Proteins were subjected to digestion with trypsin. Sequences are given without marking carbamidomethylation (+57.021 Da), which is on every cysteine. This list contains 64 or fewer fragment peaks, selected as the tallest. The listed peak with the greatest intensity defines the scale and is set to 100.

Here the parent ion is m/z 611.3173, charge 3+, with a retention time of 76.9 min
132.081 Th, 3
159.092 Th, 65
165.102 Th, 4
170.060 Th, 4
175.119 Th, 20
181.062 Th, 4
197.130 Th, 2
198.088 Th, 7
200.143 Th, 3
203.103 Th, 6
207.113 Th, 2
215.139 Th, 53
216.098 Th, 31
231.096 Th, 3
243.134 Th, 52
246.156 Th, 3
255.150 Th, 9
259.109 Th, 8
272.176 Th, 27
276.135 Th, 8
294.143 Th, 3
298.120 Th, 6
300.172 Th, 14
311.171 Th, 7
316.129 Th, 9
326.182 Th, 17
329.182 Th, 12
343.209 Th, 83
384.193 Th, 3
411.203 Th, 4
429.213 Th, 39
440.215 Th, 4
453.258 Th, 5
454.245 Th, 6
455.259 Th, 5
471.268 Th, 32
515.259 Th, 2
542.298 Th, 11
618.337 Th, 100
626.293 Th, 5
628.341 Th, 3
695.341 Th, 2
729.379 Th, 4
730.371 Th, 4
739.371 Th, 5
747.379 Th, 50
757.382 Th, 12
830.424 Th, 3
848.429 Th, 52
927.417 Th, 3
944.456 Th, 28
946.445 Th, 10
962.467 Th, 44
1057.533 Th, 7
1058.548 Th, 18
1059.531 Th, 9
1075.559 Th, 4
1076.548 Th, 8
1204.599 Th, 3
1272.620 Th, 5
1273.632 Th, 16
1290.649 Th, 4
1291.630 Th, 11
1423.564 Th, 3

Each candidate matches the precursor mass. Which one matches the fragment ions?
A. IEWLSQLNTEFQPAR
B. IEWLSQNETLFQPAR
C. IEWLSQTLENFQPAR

Choice A (IEWLSQLNTEFQPAR).

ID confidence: 0.99
Fragment assignments: 159.092 [W immonium]; 175.119 [y1]; 198.088 [int SQ-18]; 203.103 [int TE-28]; 215.139 [a2]; 216.098 [int SQ]; 231.096 [int TE]; 243.134 [b2]; 246.156 [y2]; 272.176 [int WL-28]; 276.135 [int FQ]; 298.120 [int EW-18]; 300.172 [int WL]; 311.171 [int LSQ-18]; 316.129 [int EW]; 326.182 [y3-17]; 329.182 [int LSQ]; 343.209 [y3]; 411.203 [b3-18]; 429.213 [b3]; 453.258 [y4-18]; 454.245 [y4-17]; 471.268 [y4]; 515.259 [int WLSQ]; 542.298 [b4]; 618.337 [y5]; 739.371 [b6-18]; 747.379 [y6]; 757.382 [b6]; 848.429 [y7]; 944.456 [y8-18]; 962.467 [y8]; 1057.533 [y9-18]; 1075.559 [y9]; 1290.649 [y11]